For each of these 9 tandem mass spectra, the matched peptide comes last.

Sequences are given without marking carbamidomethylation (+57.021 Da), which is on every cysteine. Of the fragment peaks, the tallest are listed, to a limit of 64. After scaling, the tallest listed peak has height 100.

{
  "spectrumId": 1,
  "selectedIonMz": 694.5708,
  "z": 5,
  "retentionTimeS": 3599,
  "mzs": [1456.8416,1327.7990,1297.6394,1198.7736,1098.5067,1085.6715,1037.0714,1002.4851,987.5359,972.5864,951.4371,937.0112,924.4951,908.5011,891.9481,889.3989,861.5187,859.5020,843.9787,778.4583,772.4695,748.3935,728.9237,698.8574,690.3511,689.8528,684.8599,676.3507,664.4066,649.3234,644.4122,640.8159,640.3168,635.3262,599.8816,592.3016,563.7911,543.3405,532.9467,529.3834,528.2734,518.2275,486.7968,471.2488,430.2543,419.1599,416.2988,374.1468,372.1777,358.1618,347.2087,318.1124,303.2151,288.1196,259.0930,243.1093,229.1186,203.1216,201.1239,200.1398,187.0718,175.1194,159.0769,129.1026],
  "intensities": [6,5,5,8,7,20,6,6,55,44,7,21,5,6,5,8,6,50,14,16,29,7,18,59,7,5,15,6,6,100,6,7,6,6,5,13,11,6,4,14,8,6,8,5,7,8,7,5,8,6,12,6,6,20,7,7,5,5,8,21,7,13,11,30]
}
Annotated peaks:
  159.0769 int TG
  187.0718 int GE
  200.1398 b2
  201.1239 int VT
  229.1186 int VE
  243.1093 int AGN
  259.0930 int EE
  288.1196 int TGE
  318.1124 int GEM
  347.2087 b3
  358.1618 int VEE
  372.1777 int EEL
  416.2988 y4
  430.2543 y9^2
  471.2488 int VEEL
  486.7968 y10^2
  528.2734 b9^2
  529.3834 y5
  532.9467 b15^3
  543.3405 y11^2
  563.7911 b10^2
  592.3016 b11^2
  599.8816 y12^2
  640.3168 b12-18^2
  640.8159 b12-17^2
  644.4122 y6
  649.3234 b12^2
  664.4066 y13^2
  689.8528 b13-18^2
  690.3511 b13-17^2
  698.8574 b13^2
  728.9237 y14^2
  748.3935 b14^2
  772.4695 y8
  778.4583 y15^2
  843.9787 y16^2
  859.5020 y9
  891.9481 b17^2
  908.5011 y17^2
  924.4951 b8
  937.0112 y18^2
  972.5864 y10
  987.5359 y19^2
  1037.0714 y20^2
  1085.6715 y11
  1198.7736 y12
  1297.6394 b12
  1327.7990 y13
  1456.8416 y14
ID: AKFPEHTIMAGNVVTGEMVEELILSGADIIKVG (99%)
Calculated mass: 3467.8044 Da
Explained intensity: 84%
Taxon: Homo sapiens

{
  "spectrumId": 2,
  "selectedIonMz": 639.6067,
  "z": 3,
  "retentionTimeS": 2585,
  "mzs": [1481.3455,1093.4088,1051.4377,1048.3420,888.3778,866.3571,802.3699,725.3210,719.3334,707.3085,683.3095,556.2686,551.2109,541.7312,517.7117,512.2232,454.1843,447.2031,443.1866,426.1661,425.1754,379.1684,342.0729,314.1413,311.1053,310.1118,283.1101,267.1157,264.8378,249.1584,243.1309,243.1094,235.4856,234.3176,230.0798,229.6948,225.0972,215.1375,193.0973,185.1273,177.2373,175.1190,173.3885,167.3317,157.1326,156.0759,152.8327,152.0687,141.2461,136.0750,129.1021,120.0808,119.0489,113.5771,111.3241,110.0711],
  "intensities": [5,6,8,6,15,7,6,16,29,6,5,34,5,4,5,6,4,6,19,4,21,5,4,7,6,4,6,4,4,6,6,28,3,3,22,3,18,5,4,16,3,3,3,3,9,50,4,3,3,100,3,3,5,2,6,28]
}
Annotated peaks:
  110.0711 Imm-H
  136.0750 Imm-Y
  156.0759 y1
  215.1375 int IE-28
  225.0972 y2-18
  243.1094 y2
  243.1309 int IE
  283.1101 int YM[Oxidation]-28
  310.1118 b3
  311.1053 int YM[Oxidation]
  314.1413 y3
  425.1754 y4-18
  443.1866 y4
  551.2109 b6-18
  556.2686 y5
  707.3085 b8-18
  719.3334 y6
  725.3210 b8
  802.3699 y7-64
  866.3571 y7
  888.3778 b9
  1051.4377 b10
ID: GDHTTGVGYYM[Oxidation]YIEASH (99%)
Calculated mass: 1915.8047 Da
Explained intensity: 71%
Taxon: Homo sapiens

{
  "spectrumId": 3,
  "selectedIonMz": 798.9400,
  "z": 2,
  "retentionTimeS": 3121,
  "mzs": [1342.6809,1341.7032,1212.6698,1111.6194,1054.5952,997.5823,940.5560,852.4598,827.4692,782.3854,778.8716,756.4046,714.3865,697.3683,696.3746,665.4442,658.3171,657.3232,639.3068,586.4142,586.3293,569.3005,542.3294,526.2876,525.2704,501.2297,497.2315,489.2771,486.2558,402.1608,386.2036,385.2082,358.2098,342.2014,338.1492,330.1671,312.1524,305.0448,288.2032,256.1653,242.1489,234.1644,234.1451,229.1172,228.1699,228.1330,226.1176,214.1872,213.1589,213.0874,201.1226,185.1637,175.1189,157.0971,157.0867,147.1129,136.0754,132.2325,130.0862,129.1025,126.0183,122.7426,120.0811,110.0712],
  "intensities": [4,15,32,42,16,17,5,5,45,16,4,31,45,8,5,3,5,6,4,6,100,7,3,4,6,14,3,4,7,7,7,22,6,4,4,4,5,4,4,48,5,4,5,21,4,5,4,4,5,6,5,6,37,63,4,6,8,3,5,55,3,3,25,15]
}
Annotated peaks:
  129.1025 a1
  157.0971 b1
  175.1189 y1
  201.1226 int SL
  226.1176 int QP
  228.1330 int GGL
  228.1699 a2
  229.1172 int VE
  242.1489 int IQ
  256.1653 b2
  288.2032 y2
  312.1524 int VET-18
  330.1671 int VET
  358.2098 y3-17
  385.2082 b3
  486.2558 b4
  489.2771 y5
  525.2704 b5-18
  569.3005 y6-17
  586.3293 y6
  639.3068 b7-18
  657.3232 b7
  696.3746 y7-18
  697.3683 y7-17
  714.3865 y7
  827.4692 y8
  940.5560 y9
  997.5823 y10
  1054.5952 y11
  1111.6194 y12
  1212.6698 y13
  1341.7032 y14
ID: [Carbamyl]-LVETGGGLIQPGGSLR (99%)
Calculated mass: 1595.8631 Da
Explained intensity: 74%

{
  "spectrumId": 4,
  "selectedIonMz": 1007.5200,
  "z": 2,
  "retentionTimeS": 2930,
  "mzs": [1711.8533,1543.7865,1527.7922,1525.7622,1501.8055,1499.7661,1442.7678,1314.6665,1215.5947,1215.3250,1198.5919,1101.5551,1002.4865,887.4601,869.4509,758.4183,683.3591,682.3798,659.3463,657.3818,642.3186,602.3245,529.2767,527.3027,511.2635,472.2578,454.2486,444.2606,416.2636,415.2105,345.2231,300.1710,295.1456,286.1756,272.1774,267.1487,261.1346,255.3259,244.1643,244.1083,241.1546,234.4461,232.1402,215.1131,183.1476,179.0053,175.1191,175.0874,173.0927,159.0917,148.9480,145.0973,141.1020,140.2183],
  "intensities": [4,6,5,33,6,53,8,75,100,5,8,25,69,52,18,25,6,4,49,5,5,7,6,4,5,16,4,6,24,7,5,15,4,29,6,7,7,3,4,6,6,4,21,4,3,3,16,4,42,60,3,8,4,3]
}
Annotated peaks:
  145.0973 a2
  159.0917 Imm-W
  173.0927 b2
  175.1191 y1
  215.1131 y2-17
  232.1402 y2
  244.1083 int WG
  272.1774 int LW-28
  286.1756 b3
  300.1710 int LW
  345.2231 y3
  415.2105 int WGK[Carbamyl]
  416.2636 y4
  444.2606 a4
  454.2486 b4-18
  472.2578 b4
  511.2635 b5-18
  527.3027 y5-18
  529.2767 b5
  602.3245 y6
  642.3186 y7-17
  659.3463 y7
  683.3591 b6-17
  758.4183 y8
  869.4509 y9-18
  887.4601 y9
  1002.4865 y10
  1101.5551 y11
  1215.5947 y12
  1314.6665 y13
  1525.7622 y15-17
  1711.8533 y16-17
ID: TALWGK[Carbamyl]VNVDEVGGEALGR (99%)
Calculated mass: 2013.0280 Da
Explained intensity: 83%
Taxon: Homo sapiens

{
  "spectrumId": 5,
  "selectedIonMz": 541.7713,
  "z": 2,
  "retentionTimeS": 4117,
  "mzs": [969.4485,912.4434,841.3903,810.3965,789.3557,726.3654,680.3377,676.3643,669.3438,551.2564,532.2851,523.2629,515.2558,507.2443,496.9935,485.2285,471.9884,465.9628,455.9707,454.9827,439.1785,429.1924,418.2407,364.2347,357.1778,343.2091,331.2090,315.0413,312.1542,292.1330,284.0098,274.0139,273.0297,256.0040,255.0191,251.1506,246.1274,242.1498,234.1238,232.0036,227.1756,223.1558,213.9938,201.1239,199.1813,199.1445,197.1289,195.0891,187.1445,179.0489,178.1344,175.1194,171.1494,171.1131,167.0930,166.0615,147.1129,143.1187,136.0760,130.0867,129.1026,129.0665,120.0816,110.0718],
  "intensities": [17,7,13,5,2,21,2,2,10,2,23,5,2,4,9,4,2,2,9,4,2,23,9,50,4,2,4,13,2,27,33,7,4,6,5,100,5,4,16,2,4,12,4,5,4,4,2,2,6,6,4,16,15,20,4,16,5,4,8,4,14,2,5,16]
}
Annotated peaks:
  110.0718 Imm-H
  143.1187 a2
  171.1131 b2
  175.1194 y1
  242.1498 b3
  331.2090 y3
  357.1778 b4
  418.2407 y4
  485.2285 y10^2
  515.2558 y5-17
  523.2629 a6
  532.2851 y5
  551.2564 b6
  669.3438 y6
  726.3654 y7
  841.3903 y8
  969.4485 y10
ID: IGADGHNSGVR (99%)
Calculated mass: 1081.5265 Da
Explained intensity: 27%
Taxon: Homo sapiens

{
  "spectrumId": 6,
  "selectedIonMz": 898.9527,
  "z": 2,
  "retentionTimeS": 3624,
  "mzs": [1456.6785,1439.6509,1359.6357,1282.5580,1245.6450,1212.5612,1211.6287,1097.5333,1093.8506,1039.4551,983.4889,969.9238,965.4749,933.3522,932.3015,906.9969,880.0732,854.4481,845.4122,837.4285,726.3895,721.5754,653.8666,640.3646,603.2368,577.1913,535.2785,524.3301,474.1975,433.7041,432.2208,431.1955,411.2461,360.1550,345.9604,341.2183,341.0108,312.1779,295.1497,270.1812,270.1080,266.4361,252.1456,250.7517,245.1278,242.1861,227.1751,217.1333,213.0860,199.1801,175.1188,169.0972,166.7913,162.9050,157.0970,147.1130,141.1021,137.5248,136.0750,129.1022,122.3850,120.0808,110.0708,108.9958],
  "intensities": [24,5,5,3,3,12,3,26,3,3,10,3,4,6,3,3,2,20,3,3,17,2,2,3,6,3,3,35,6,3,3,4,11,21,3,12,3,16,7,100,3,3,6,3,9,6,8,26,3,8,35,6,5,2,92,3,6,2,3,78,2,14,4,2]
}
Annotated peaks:
  110.0708 Imm-H
  120.0808 Imm-F
  129.1022 a1
  141.1021 int AP-28
  157.0970 b1
  169.0972 int AP
  175.1188 y1
  217.1333 int PF-28
  242.1861 a2
  245.1278 int PF
  270.1812 b2
  295.1497 y2-17
  312.1779 y2
  341.2183 b3
  360.1550 int PFD
  411.2461 y3
  431.1955 int APFD
  474.1975 int PFDN
  524.3301 y4
  603.2368 int PFDNE
  726.3895 y6
  837.4285 y7-17
  854.4481 y7
  965.4749 y8-18
  983.4889 y8
  1097.5333 y9
  1212.5612 y10
  1359.6357 y11
  1439.6509 y12-17
  1456.6785 y12
ID: [Carbamyl]-ILAPFDNEQSDLVHR (99%)
Calculated mass: 1795.8853 Da
Explained intensity: 85%
Taxon: Homo sapiens

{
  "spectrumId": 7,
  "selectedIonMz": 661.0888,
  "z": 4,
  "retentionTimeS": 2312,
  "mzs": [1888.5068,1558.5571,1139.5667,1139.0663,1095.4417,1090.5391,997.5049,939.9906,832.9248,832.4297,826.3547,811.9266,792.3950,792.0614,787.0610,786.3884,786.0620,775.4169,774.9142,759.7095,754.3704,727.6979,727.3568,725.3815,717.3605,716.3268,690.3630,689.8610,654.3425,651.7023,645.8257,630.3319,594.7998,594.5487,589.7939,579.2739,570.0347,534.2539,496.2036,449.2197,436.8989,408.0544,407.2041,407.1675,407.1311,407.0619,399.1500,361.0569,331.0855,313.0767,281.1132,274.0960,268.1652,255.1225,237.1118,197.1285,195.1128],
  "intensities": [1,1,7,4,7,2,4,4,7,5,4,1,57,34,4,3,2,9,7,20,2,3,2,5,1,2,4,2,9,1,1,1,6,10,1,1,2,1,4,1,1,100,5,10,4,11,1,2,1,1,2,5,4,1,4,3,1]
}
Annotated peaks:
  268.1652 b3
  399.1500 int PGED
  496.2036 int PPGED
  579.2739 y5
  645.8257 y11-17^2
  654.3425 y11^2
  689.8610 y12^2
  725.3815 y13^2
  727.3568 y20^3
  727.6979 y20^3 13C
  759.7095 y21^3
  774.9142 y14^2
  775.4169 y14^2 13C
  792.0614 y22^3
  792.3950 y22^3 13C
  832.4297 y15^2
  832.9248 y15^2 13C
  939.9906 y17^2
  997.5049 y18^2
  1090.5391 y20^2
  1139.0663 y21^2
  1139.5667 y21^2 13C
ID: APVPPGEDSKDVAAPHRQPLTSSER (90%)
Calculated mass: 2640.3256 Da
Explained intensity: 48%
Taxon: Homo sapiens

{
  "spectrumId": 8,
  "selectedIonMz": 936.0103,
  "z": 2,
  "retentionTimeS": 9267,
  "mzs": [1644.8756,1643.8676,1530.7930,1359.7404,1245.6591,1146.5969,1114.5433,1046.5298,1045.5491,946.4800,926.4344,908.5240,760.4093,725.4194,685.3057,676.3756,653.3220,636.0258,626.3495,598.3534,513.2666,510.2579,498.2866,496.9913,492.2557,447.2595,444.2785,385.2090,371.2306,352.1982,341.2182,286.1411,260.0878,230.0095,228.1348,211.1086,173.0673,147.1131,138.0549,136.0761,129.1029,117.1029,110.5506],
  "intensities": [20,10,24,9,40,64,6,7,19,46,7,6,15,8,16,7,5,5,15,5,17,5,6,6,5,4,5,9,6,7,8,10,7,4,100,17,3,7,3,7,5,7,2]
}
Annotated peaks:
  129.1029 y1-18
  147.1131 y1
  211.1086 b2-17
  228.1348 b2
  286.1411 int IGD
  341.2182 b3
  385.2090 int GDIV
  444.2785 y4
  513.2666 b5
  598.3534 a6
  626.3495 b6
  725.4194 b7
  760.4093 y6
  908.5240 b9-17
  946.4800 y8
  1045.5491 y9
  1146.5969 y10
  1245.6591 y11
  1530.7930 y14
  1643.8676 y15
ID: VQIGDIVTVGECRPLSK (99%)
Calculated mass: 1869.9982 Da
Explained intensity: 74%
Taxon: Homo sapiens

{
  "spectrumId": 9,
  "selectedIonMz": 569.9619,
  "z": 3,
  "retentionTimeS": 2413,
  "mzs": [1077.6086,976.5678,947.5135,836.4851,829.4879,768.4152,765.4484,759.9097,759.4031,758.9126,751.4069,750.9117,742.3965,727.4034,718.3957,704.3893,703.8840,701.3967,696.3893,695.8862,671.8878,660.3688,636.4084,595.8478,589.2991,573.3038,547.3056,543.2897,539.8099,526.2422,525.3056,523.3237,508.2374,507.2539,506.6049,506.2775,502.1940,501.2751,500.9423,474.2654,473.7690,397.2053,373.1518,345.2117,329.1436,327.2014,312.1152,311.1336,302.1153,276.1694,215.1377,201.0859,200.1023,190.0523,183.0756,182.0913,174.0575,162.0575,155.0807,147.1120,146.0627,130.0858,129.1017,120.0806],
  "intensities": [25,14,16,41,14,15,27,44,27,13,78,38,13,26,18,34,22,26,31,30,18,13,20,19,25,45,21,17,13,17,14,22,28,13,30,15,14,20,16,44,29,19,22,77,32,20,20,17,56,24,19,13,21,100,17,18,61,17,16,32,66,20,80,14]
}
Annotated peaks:
  120.0806 Imm-F
  129.1017 y1-18
  130.0858 y1-17
  147.1120 y1
  162.0575 a1
  190.0523 b1
  311.1336 int QAE-18
  327.2014 y3-18
  329.1436 int QAE
  345.2117 y3
  573.3038 y5
  595.8478 y10^2
  660.3688 y11^2
  695.8862 y12^2
  696.3893 y12^2 13C
  701.3967 y6
  750.9117 y13-18^2
  751.4069 y13-17^2
  759.9097 y13^2
  829.4879 y7
  976.5678 y8
  1077.6086 y9
ID: [Acetyl]-M[Oxidation]QAEITFKKPMPTK (98%)
Calculated mass: 1706.8736 Da
Explained intensity: 44%
Taxon: Homo sapiens

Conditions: Sample from Homo sapiens. Dissociation method: HCD.